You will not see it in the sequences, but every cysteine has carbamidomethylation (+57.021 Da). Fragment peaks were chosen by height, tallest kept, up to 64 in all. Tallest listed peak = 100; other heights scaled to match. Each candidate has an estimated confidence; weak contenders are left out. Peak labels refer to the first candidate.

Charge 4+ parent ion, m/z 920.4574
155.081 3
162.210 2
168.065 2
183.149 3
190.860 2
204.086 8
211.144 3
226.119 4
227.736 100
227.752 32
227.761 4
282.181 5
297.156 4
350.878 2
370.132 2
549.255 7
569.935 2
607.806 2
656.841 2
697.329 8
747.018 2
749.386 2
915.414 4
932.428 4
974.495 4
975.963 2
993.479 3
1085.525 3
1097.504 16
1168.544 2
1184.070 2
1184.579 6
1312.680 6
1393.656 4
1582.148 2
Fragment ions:
226.119	int. AGP
282.181	int. PIA
297.156	int. AGPA
370.132	b4-H2O
549.255	y10++
697.329	y14++
915.414	b10-NH3
932.428	b10
1097.504	y10
1168.544	y11
1184.070	y25++
1184.579	y25++ isotope
1312.680	b14
1393.656	y14
First choice: ENSGSSSIGIPIAVPTPSPPTAGPAPGAAPGSQYGTMTR
Match probability: 0.60
Neutral mass: 3677.800 Da

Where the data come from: The peptides come from proteins digested with trypsin. Fragmentation | HCD.